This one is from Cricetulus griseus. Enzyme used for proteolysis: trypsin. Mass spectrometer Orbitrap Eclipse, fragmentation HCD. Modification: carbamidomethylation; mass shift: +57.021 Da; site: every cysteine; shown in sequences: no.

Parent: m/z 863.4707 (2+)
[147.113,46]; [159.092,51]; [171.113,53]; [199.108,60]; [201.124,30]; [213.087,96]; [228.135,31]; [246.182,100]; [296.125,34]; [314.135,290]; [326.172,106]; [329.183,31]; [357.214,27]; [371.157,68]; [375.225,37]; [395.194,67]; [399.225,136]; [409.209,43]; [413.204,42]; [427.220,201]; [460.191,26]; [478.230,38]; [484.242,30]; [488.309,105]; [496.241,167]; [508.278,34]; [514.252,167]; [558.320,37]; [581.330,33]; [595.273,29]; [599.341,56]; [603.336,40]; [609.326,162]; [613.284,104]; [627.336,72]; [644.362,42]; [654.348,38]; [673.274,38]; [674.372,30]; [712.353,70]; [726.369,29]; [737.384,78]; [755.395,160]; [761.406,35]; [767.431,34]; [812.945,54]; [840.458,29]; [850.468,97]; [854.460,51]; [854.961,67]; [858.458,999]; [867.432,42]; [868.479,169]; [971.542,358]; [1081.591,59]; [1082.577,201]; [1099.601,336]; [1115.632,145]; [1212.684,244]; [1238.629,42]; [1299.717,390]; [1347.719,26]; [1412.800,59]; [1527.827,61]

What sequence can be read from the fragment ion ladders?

For the precursor at m/z 863.4707 in charge state 2+, the neutral mass is 1724.927 Da.

Stepping through the y ions from the C-terminus, beginning from water plus a proton (19.018):
y1 147.113: +128.095 = K
y2 246.182: +99.069 = V
y3 375.225: +129.043 = E
y4 488.309: +113.084 = L/I
y5 603.336: +115.027 = D
y6 674.372: +71.036 = A
y7 761.406: +87.034 = S
y8 858.458: +97.052 = P
y9 971.542: +113.084 = L/I
y10 1099.601: +128.059 = Q
y11 1212.684: +113.083 = L/I
y12 1299.717: +87.033 = S
y13 1412.800: +113.083 = L/I
y14 1527.827: +115.027 = D
MH+ exceeds the last y ion by 198.11, corresponding to a gap that could be P + T

b series from the N-terminal end, starting value H+ (1.007):
b2 199.108: +198.101 = a gap that could be P + T
b3 314.135: +115.027 = D
b4 427.220: +113.085 = L/I
b5 514.252: +87.032 = S
b6 627.336: +113.084 = L/I
b7 755.395: +128.059 = Q
b8 868.479: +113.084 = L/I
b 1238.629: +370.150 = unidentified residues

These steps get as far as [198.101]DLSLQLPSADLEVK, leaving the gaps open. Leu and Ile weigh the same, so both are written L.

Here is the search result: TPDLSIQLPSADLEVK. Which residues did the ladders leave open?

198.101 Da is TP, whose residues add up to 198.100.
The whole peptide comes to 1724.920 Da, against 1724.927 measured.

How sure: confident, 99%
Peak annotations:
- 147.11: y1
- 171.11: a2
- 199.11: b2
- 201.12: internal LS
- 213.09: internal PD
- 246.18: y2
- 296.13: b3-H2O
- 314.14: b3
- 326.17: internal PDL
- 329.18: internal SIQ
- 357.21: y3-H2O
- 371.16: internal PSAD
- 375.23: y3
- 399.23: a4
- 409.21: b4-H2O
- 413.20: internal PDLS
- 427.22: b4
- 484.24: internal PSADL
- 488.31: y4
- 496.24: b5-H2O
- 514.25: b5
- 599.34: a6
- 603.34: y5
- 609.33: b6-H2O
- 613.28: internal PSADLE
- 627.34: b6
- 654.35: internal PDLSIQ
- 674.37: y6
- 737.38: b7-H2O
- 755.40: b7
- 761.41: y7
- 812.95: y15(2+)
- 850.47: b8-H2O
- 854.46: precursor-H2O(2+)
- 854.96: precursor-NH3(2+)
- 858.46: y8
- 868.48: b8
- 971.54: y9
- 1081.59: y10-H2O
- 1082.58: y10-NH3
- 1099.60: y10
- 1212.68: y11
- 1238.63: b12
- 1299.72: y12
- 1412.80: y13
- 1527.83: y14